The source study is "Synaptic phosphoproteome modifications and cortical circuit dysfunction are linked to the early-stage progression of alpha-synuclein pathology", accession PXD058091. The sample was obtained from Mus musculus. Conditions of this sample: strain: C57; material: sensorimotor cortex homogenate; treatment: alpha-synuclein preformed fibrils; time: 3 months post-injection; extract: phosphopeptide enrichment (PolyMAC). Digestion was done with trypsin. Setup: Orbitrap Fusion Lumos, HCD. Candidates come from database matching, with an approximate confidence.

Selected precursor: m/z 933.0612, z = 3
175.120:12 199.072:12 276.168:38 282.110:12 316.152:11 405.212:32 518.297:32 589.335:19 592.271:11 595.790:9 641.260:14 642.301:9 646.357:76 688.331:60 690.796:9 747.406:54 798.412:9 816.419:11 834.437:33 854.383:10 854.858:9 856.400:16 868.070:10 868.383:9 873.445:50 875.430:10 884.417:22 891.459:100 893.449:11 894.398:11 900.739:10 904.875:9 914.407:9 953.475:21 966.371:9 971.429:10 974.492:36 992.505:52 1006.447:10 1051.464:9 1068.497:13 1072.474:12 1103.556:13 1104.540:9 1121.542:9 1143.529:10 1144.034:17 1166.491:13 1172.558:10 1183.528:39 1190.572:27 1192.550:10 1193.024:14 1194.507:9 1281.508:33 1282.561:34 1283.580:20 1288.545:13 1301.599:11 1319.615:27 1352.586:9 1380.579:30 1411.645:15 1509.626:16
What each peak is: 646.357 (y6) | 688.331 (b6) | 747.406 (y7) | 873.445 (y9-H3PO4) | 1183.528 (b11-H3PO4) | 276.168 (y2) | 974.492 (y10-H3PO4) | 1281.508 (b11) | 518.297 (y4) | 405.212 (y3) | 1380.579 (b12) | 1319.615 (y13-H3PO4) | 1190.572 (y12-H3PO4) | 953.475 (b9-H3PO4) | 589.335 (y5) | 1509.626 (b13) | 1411.645 (b13-H3PO4) | 641.260 (b11++) | 1288.545 (y12) | 1068.497 (b10-H3PO4) | 1166.491 (b10) | 1072.474 (y10) | 175.120 (y1) | 816.419 (y8-H3PO4) | 592.271 (b11-H3PO4++) | 316.152 (b3) | 1006.447 (y19-H3PO4++) | 971.429 (y9) | 595.790 (y12-H3PO4++) | 904.875 (b16-H2O++) | 690.796 (b12++) | 1352.586 (a12) | 1051.464 (b9) | 914.407 (y8)
Candidate: SDISERPS[Phospho]VDDVESETGS[Phospho]TGALETR
Conf.: medium
Could also be: SDISERPS[Phospho]VDDVESET[Phospho]GSTGALETR - very low
The doubt is over which residue is modified.
Measured neutral mass: 2796.162 Da